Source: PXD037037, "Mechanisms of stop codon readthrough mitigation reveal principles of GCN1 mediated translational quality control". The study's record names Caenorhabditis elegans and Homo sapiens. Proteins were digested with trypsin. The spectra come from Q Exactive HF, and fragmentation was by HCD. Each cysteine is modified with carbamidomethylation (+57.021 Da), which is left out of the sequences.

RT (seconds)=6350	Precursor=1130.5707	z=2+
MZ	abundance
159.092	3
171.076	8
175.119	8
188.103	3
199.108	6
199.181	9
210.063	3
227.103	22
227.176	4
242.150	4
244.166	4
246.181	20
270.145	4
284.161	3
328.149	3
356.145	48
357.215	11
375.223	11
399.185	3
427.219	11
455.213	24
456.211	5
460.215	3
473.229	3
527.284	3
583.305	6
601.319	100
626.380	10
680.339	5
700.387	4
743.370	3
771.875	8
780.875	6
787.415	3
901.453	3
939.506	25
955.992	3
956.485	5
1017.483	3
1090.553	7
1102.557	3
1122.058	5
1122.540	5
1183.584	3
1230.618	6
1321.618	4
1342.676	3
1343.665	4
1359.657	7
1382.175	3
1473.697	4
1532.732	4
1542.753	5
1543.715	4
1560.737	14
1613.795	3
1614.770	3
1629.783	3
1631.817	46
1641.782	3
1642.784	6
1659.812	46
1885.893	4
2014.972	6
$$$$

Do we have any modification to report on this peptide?
None to report.

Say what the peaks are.
246.181 y2+ +VK; 375.223 y3+ +E; 601.319 y5+ +PE; 700.387 y6+ +V; 787.415 y7+ +S; 901.453 y8+ +N; 1321.618 y11+ +YQE; 1017.483 y17++; 227.176 b2+ +LI; 626.380 b5+ +GWR; 939.506 b8+ +PTD; 1102.557 b9+ +Y; 1230.618 b10+ +Q; 1359.657 b11+ +E; 680.339 b11++; 1473.697 b12+ +N; 1560.737 b13+ +S; 780.875 b13++; 1659.812 b14+ +V; 1885.893 b16+ +PE; 2014.972 b17+ +E; 357.215 y3-H2O+; 583.305 y5-H2O+; 1542.753 b13-H2O+; 1543.715 b13-NH3+; 771.875 b13-H2O++; 1641.782 b14-H2O+; 1642.784 b14-NH3+; 199.181 a2+; 1631.817 a14+; 1122.058 precursor-NH3++; 199.108 internal PT; 227.103 internal PE; 284.161 internal SVP; 356.145 internal PEE; 455.213 internal VPEE; 159.092 imm. W

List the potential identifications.
LIGWRPTDYQENSVPEEVK (99%)